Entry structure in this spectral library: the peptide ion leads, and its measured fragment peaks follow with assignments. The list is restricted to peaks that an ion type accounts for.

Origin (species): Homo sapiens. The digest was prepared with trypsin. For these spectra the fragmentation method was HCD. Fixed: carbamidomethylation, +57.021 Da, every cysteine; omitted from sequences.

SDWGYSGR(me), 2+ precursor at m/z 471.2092
136.08:17 imm(Y)
159.09:100 imm(W)
172.11:5 y1-NH3
175.07:14 a2
189.14:7 y1
203.07:12 b2
244.11:4 internal-WG
246.16:5 y2
333.19:24 y3
361.67:40 y6-NH3++
370.18:4 y6++
446.17:4 b4
496.25:25 y4
536.25:5 y5-NH3
553.27:82 y5
739.35:20 y6
Probability: 0.99

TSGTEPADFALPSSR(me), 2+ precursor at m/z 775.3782
120.08:2 imm(F)
159.08:1 internal-GT
189.09:5 b2
189.14:2 y1
213.09:2 internal-TE-H2O
228.10:7 b3-H2O
231.10:2 internal-TE
246.11:2 b3
284.12:6 internal-PAD
329.14:7 b4-H2O
347.16:6 b4
448.20:2 a5
458.19:19 b5-H2O
460.25:35 y4
476.20:7 b5
502.23:4 internal-PADFA
537.78:16 y10++
573.33:10 y5
615.32:5 internal-PADFAL
644.37:14 y6
766.38:4 parent-H2O++
791.44:17 y7
906.47:16 y8
977.50:6 y9
1056.56:2 y10-H2O
1072.49:2 b11-H2O
1074.56:100 y10
1203.60:7 y11
1361.66:2 y13
Probability: 0.99

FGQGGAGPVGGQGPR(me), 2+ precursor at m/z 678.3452
101.07:24 imm(Q)
120.08:56 imm(F)
186.09:8 internal-GQ
205.10:10 b2
243.11:7 internal-GQG
286.19:4 y2
305.16:5 a3
333.16:16 b3
343.21:8 y3
362.18:4 a4
390.18:12 b4
391.22:7 y8++
419.73:6 y9++
430.17:4 b5-NH3
490.24:5 a6
500.22:7 b6-H2O
501.21:9 b6-NH3
512.27:5 y12++
518.23:4 b6
528.29:10 y5
557.25:11 b7-H2O
558.23:4 b7-NH3
576.30:5 y13++
585.31:51 y6
596.30:6 y14-NH3++
604.81:6 y14++
669.34:18 parent-H2O++
684.37:5 y7
753.37:4 b9-H2O
781.43:64 y8
838.45:100 y9
909.49:27 y10
966.51:25 y11
1023.53:60 y12
Probability: 0.99

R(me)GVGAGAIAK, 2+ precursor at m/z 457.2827
72.08:4 imm(V)
84.08:37 imm(K-NH3)
86.10:100 imm(L/I)
101.11:4 imm(K)
129.10:62 y1-H2O
130.09:33 y1-NH3
147.11:81 y1
200.14:14 y2-H2O
201.12:6 y2-NH3
218.15:74 y2
292.17:16 b7++
331.23:6 y3
348.71:5 b8++
448.77:7 parent-NH3++
455.27:3 b5
512.29:15 b6
555.34:13 a7
566.30:2 b7-NH3
583.33:93 b7
668.42:42 a8
696.41:60 b8
739.46:21 a9
767.45:37 b9
Probability: 0.99

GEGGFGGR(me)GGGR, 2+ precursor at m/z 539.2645
102.06:5 imm(E)
112.09:15 imm(R-NH3)
115.05:4 internal-GG
120.08:35 imm(F)
158.09:5 y1-NH3
159.08:30 a2
175.12:18 y1
187.07:31 b2
244.09:10 b3
262.12:4 internal-GGF
283.10:3 b4-H2O
287.16:3 y6++
289.16:5 y3
301.11:8 b4
315.68:4 y7++
319.14:3 internal-GGFG
346.18:25 y4
380.70:4 y8-NH3++
409.21:5 y9-NH3++
417.72:4 y9++
437.72:15 y10-NH3++
446.23:100 y10++
502.24:6 y11-NH3++
530.26:24 parent-H2O++
530.75:75 parent-NH3++
556.29:8 y6-NH3
613.32:24 y7-NH3
760.38:7 y8-NH3
817.41:7 y9-NH3
874.43:16 y10-NH3
903.40:8 b11
Probability: 0.99